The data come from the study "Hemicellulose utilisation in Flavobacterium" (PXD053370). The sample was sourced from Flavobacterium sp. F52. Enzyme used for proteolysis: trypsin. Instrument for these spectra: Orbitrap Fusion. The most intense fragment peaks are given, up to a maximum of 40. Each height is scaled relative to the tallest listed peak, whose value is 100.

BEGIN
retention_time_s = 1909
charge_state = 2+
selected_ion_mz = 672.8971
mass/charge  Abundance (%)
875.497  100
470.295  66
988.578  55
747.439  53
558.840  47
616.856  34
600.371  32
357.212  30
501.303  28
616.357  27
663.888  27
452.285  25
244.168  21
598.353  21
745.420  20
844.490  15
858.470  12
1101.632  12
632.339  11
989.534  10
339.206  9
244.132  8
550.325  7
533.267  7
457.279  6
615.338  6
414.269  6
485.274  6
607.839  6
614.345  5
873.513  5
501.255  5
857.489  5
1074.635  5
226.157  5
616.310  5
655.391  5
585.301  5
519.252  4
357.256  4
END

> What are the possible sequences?
LDKIQFVSGLPK
Confidence: 99%

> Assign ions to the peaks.
226.16 [y2-H2O], 244.17 [y2], 339.21 [b3-H2O], 357.21 [b3], 414.27 [y4], 452.29 [b4-H2O], 470.30 [b4], 485.27 [int(DKIQ)], 501.30 [y5], 550.33 [y10-NH3++], 558.84 [y10++], 598.35 [b5], 600.37 [y6], 607.84 [y11-NH3++], 616.36 [y11++], 616.86 [y11++ isotope], 663.89 [prec-H2O++], 745.42 [b6], 747.44 [y7], 844.49 [b7], 857.49 [y8-H2O], 858.47 [y8-NH3], 875.50 [y8], 988.58 [y9], 1101.63 [b10]

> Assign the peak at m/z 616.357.
It is y11++ at m/z 616.357: the last 11 residues (DKIQFVSGLPK), charge 2+.

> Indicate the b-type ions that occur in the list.
b3, b4, b5, b6, b7 and b10.

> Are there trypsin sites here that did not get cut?
The sequence shows 1: after K3.